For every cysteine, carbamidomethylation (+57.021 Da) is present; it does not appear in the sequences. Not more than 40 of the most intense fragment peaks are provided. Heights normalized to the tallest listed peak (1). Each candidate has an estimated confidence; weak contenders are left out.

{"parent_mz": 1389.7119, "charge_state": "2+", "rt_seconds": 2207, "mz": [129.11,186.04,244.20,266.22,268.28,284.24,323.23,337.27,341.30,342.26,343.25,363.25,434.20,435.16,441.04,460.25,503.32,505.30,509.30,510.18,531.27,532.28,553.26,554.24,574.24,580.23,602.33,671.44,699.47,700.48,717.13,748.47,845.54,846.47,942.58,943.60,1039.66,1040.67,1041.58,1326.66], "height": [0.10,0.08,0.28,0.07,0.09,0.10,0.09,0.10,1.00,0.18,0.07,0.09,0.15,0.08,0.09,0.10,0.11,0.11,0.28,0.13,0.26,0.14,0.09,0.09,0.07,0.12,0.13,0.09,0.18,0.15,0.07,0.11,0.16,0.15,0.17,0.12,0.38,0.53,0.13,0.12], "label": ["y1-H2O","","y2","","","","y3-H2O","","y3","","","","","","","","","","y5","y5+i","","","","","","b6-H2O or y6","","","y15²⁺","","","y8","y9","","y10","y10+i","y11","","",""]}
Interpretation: EEGKGPVAVTGASTPEGTAPPPPAAPAPPK
Confidence: fairly confident
Modifications: none | Calculated mass: 2777.4236 Da | Mass error: -5.2 ppm | Share of listed intensity explained: 47% | From protein: Nonsense-mediated mRNA decay factor SMG9 (SMG9, Q9H0W8) | Residues: 105-134 | Observed mass: 2777.409 Da

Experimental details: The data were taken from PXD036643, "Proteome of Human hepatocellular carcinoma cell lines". The biological material was derived from Homo sapiens. The sample: run type: fraction series; strain: HCCLM3; material: cultured cells; health: hepatocellular carcinoma; medium: DMEM with 10% fetal bovine serum; extract: whole-cell lysate tryptic peptides, high-pH reversed-phase fractionated; fraction: 3. The protease here was trypsin. Instrument: Q Exactive HF, HCD. MS2 resolution: low (0.5 m/z tolerance).